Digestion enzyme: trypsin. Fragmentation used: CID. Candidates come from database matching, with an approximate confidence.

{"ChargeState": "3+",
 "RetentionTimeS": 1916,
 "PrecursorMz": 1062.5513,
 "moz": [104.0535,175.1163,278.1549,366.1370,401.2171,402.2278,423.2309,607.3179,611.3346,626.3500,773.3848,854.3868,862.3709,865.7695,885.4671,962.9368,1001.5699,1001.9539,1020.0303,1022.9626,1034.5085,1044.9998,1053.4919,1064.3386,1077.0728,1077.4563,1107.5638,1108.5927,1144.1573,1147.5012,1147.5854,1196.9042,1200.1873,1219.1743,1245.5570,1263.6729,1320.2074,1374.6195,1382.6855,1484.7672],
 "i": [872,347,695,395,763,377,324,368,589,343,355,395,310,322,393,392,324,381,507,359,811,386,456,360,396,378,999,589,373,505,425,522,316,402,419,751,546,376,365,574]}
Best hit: SMQAELIAKPSVAVEFVTHLGINMPEFAR
Assignment confidence: highly likely
Competing matches: -
Modifications: none; Chemical formula: C143H229N37O41S2; Calculated mass: 3184.6413 Da; Error: -2.9 ppm; Bonds covered: 8 of 28; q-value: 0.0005; Neutral mass: 3184.632 Da; Residues the ladder does not order: S1-E5, A8-K9, P10-F16, V17-H19, G21-A28
Labelled peaks: M immonium 104.0535, y1 175.1163, b7 773.3848, b19(2+) 1020.0303, y9 1034.5085, y20(2+) 1107.5638, y10 1147.5854, y23(2+) 1263.6729, y24(2+) 1320.2074, y13 1484.7672